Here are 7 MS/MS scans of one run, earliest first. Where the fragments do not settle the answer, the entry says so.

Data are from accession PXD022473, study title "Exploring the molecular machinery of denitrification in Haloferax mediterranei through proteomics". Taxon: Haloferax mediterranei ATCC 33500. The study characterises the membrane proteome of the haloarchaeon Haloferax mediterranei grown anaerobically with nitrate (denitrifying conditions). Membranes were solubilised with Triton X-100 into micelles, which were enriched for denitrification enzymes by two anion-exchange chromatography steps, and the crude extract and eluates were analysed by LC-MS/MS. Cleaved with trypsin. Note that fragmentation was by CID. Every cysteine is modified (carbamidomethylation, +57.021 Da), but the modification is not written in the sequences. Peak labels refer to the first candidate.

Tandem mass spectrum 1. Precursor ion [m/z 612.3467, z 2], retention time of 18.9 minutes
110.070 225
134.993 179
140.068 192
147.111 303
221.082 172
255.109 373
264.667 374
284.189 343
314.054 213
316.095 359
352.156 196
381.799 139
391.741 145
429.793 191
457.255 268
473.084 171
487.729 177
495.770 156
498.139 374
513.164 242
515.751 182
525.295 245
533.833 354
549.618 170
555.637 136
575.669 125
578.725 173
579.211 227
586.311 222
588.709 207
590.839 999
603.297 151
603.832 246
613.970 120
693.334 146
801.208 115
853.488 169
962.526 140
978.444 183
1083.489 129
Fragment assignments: 147.111 y1 +K, 853.488 b7, 495.770 b8++ +H, 255.109 b2-NH3, 352.156 b3-NH3, 603.832 prec-NH3++, 110.070 imm H
Possible peptides:
- DRPISLK[+43.0058]HSK: 0.40

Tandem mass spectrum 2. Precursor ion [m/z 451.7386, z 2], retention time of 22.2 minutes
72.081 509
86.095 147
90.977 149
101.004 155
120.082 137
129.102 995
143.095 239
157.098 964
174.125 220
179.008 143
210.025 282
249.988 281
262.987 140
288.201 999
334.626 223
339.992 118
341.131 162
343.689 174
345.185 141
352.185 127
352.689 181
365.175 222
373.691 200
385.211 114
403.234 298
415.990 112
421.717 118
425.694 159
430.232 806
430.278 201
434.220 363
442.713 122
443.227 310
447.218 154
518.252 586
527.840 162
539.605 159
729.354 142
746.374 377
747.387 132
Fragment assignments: 288.201 y2 +IR, 403.234 y3 +D, 518.252 y4 +D, 345.185 y5++ +K[+43.0058], 746.374 y6 +G, 373.691 y6++, 157.098 b2 +GV, 385.211 b4 +GK[+43.0058], 729.354 y6-NH3, 365.175 y6-NH3++, 129.102 a2, 443.227 prec-NH3++, 72.081 imm V, 86.095 imm L/I
Possible peptides:
- GVGK[+43.0058]DDIR: 0.90

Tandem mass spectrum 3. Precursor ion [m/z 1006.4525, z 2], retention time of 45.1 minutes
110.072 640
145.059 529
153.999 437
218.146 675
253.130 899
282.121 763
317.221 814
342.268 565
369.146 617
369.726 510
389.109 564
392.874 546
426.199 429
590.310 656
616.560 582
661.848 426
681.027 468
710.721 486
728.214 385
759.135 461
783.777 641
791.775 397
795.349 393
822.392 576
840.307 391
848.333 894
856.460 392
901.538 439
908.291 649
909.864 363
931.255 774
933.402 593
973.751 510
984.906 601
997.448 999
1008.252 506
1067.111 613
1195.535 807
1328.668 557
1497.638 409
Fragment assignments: 218.146 y2 +AK, 317.221 y3 +V, 590.310 y6 +SGE, 822.392 y15++, 145.059 b2 +GS, 282.121 b3 +H, 369.146 b4 +S, 795.349 b8, 848.333 b16++, 933.402 b18++ +VA, 997.448 prec-H2O++, 110.072 imm H
Possible peptides:
- GSHSPTLDFQNDTSGEVAK, carrying a sodium ion in place of a proton (+21.982 Da) at an undetermined site: 0.40

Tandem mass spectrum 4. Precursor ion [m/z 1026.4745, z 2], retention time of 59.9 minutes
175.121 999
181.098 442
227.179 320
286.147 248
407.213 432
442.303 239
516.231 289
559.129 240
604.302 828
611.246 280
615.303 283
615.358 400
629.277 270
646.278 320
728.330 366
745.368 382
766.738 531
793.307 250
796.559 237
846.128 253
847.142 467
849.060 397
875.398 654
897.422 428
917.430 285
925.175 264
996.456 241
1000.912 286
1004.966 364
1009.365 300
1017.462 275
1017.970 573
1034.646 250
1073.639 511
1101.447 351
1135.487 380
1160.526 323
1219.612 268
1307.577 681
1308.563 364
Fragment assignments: 175.121 y1 +R, 604.302 y5, 917.430 y8 +PES, 1160.526 y10 +QD, 1307.577 y11 +F, 286.147 b2 +K[+43.0058]N, 745.368 b6, 629.277 b5-NH3, 728.330 b6-NH3, 875.398 b7-NH3, 1017.462 prec-H2O++, 1017.970 prec-NH3++
Possible peptides:
- K[+43.0058]NTQMVFQDPESSLNDR: 0.40

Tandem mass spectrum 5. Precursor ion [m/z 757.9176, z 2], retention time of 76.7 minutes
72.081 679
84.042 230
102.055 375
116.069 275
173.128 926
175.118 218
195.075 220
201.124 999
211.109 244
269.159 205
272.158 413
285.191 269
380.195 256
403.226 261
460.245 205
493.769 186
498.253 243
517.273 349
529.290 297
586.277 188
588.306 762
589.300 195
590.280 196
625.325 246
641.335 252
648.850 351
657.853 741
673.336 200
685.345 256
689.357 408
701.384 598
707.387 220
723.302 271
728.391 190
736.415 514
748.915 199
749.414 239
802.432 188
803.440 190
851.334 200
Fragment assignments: 175.118 y1 +R, 403.226 y3 +DL, 517.273 y4 +N, 588.306 y5 +A, 701.384 y6 +I, 493.769 y8++ +NK[+43.0058], 657.853 y12++, 707.387 y13++ +V, 201.124 b2 +TV, 272.158 b3 +A, 529.290 b6 +GSL, 648.850 y12-H2O++, 625.325 b7-H2O, 173.128 a2, 748.915 prec-H2O++, 285.191 internal K[+43.0058]I, 72.081 imm V, 749.414 prec-H2O++ 13C
Possible peptides:
- TVAGSLNK[+43.0058]IANDLR: 0.70

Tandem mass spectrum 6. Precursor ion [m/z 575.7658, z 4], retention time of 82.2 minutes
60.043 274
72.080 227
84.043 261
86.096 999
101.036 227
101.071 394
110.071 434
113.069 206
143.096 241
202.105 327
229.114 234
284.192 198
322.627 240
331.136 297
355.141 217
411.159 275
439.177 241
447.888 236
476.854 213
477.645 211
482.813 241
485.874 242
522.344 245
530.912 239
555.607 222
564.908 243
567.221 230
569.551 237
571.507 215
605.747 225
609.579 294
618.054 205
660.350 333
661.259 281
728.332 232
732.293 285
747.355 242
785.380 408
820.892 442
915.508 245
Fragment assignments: 660.350 y6, 915.508 y9 +AAI, 728.332 y14++, 411.159 b4, 661.259 b6 +YS, 331.136 b6++, 732.293 b7 +A, 571.507 prec-NH3++++, 60.043 imm S, 72.080 imm V, 84.043 imm E-H2O, 86.096 imm L/I, 101.071 imm Q, 110.071 imm H
Possible peptides:
- HGESYSALDSATQAAIADVVEK with a calcium ion in place of two protons (+37.947 Da) (unlocalised): 0.30

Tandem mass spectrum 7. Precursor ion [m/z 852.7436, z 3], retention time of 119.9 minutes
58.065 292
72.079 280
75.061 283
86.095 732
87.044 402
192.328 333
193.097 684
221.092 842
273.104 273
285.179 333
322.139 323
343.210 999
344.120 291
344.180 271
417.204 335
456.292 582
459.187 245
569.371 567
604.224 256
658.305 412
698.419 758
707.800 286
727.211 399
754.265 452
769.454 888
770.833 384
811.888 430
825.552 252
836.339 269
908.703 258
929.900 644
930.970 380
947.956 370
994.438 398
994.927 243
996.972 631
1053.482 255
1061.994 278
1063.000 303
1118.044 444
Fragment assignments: 343.210 y3 +PAR, 456.292 y4 +L, 569.371 y5 +L, 698.419 y6 +E, 769.454 y7 +A, 811.888 y14++, 996.972 y17++ +ELQ, 1118.044 y19++ +LE, 221.092 b2 +GY, 322.139 b3 +T, 193.097 a2, 344.180 internal TLE, 72.079 imm V, 86.095 imm L/I
Possible peptides:
- GYTLEELQDMELDEVAELLPAR plus a sodium ion in place of a proton (+21.982 Da), site not determined: 0.40